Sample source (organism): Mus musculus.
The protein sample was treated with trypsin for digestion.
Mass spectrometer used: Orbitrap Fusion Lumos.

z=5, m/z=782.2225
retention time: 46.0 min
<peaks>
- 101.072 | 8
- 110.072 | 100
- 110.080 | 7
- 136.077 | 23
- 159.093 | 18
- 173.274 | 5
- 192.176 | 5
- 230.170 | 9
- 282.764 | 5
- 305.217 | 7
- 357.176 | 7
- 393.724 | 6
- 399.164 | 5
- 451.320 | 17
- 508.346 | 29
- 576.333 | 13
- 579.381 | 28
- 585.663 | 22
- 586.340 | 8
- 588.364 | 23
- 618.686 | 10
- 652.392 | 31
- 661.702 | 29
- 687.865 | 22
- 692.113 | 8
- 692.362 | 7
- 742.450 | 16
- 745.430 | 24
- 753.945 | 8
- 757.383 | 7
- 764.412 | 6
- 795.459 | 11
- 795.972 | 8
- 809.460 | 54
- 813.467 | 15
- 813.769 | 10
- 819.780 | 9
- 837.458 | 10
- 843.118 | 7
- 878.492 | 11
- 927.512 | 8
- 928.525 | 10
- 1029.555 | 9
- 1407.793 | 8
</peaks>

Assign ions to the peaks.
y1 at 451.320; y2 at 508.346; y3 at 579.381; y4 at 742.450; y7 at 1029.555; b7^2 at 588.364; b8^2 at 652.392; b9^2 at 745.430; b10^2 at 809.460; b11^3 at 585.663; b12^2 at 927.512; b12^3 at 618.686; b13^3 at 661.702; b19^3 at 843.118; int LDQ at 357.176; Imm-Q at 101.072; Imm-H at 110.072; Imm-Y at 136.077; Imm-W at 159.093; intact tag at 305.217

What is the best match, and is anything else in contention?
  (+304.21)-YRPLILDQWQHVELSDGTAHTITDAYAGK(+304.21)	0.99

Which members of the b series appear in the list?
b7, b8, b9, b10, b11, b12, b13 and b19.

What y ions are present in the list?
y1, y2, y3, y4 and y7.

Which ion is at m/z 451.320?
Peak at m/z 451.320, assigned y1: the last residue (K), charge 1+.

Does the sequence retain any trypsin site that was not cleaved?
Zero.